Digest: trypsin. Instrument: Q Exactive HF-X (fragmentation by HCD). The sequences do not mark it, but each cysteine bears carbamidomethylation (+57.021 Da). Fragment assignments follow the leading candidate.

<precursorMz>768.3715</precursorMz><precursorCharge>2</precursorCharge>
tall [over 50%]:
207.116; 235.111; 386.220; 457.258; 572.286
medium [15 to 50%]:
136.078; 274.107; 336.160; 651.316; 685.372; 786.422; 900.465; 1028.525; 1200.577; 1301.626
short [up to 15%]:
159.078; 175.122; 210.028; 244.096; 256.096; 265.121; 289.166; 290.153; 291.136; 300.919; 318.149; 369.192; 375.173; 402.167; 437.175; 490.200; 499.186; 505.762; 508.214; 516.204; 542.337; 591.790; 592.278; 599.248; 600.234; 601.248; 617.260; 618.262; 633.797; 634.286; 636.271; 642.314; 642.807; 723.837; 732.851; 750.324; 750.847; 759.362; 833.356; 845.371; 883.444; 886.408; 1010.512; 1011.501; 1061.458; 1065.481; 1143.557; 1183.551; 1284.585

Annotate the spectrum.
  175.122 y1
  289.166 y2
  386.220 y3
  457.258 y4
  572.286 y5
  685.372 y6
  786.422 y7
  900.465 y8
  1028.525 y9
  1143.557 y10
  1200.577 y11
  1301.626 y12
  651.316 y12^2+
  732.851 y13^2+
  235.111 b2
  336.160 b3
  508.214 b5
  636.271 b6
  369.192 y3-17
  883.444 y8-17
  1010.512 y9-18
  1011.501 y9-17
  505.762 y9-18^2+
  1183.551 y11-17
  591.790 y11-18^2+
  592.278 y11-17^2+
  642.314 y12-18^2+
  642.807 y12-17^2+
  723.837 y13-18^2+
  318.149 b3-18
  375.173 b4-18
  490.200 b5-18
  618.262 b6-18
  833.356 b8-18
  207.116 a2
  759.362 precursor-18^2+
  159.078 internal TG
  244.096 internal DQ
  256.096 internal TGD-18
  265.121 internal YT
  274.107 internal TGD
  402.167 internal TGDQ
  437.175 internal YTGD
  136.078 Y immonium

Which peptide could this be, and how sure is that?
{"AYTGDQNTLDAPNR": 0.99}

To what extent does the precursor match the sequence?
Error in ppm: +17.7 (calculated m/z 768.3579).